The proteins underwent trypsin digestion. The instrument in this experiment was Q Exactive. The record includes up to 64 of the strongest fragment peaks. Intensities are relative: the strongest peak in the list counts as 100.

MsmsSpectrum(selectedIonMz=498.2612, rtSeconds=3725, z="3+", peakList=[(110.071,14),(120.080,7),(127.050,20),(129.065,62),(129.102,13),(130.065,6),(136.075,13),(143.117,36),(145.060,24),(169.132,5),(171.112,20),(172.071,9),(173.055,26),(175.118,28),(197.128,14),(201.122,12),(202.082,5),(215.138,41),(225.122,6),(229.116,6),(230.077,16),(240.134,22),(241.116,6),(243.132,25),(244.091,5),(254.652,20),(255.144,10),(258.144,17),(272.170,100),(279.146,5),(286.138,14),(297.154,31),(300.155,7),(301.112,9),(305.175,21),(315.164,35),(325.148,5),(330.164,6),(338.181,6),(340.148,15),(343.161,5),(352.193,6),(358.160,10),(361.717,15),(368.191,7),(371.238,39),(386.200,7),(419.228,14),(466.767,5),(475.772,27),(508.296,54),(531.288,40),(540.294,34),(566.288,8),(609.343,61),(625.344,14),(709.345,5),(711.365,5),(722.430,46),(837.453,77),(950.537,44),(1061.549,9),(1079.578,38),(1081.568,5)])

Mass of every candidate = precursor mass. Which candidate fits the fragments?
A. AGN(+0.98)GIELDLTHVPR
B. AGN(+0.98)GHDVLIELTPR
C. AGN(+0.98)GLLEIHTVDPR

The peptide is AGN(+0.98)GIELDLTHVPR (A). Count of matched b and y ions: 20 for A, 7 for B and 11 for C.

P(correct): 99%
Peaks accounted for: 272.17 = y2, 837.45 = y7, 129.07 = b2, 609.34 = y5, 508.30 = y4, 722.43 = y6, 950.54 = y8, 215.14 = internal LT, 531.29 = y9-H2O^2, 371.24 = y3, 1079.58 = y9, 143.12 = internal GI-CO, 540.29 = y9^2, 175.12 = y1, 475.77 = y8^2, 173.06 = internal GN(+0.98), 243.13 = internal IE, 145.06 = internal GN(+0.98)-CO, 305.18 = y5^2, 171.11 = internal GI, 254.65 = y4^2, 230.08 = internal GN(+0.98)G, 361.72 = y6^2, 340.15 = internal ELD-H2O, 286.14 = internal N(+0.98)GI, 110.07 = imm. H, 197.13 = internal VP, 419.23 = y7^2, 625.34 = y11^2, 201.12 = internal LD-CO, 358.16 = internal ELD, 255.14 = y2-NH3, 301.11 = b4, 300.16 = internal GIE, 330.16 = internal DLT, 225.12 = internal IE-H2O, 229.12 = internal LD, 338.18 = internal THV, 352.19 = internal LTH, 169.13 = internal VP-CO, 466.77 = y8-H2O^2, 244.09 = b3, 343.16 = internal GN(+0.98)GI, 711.37 = y13^2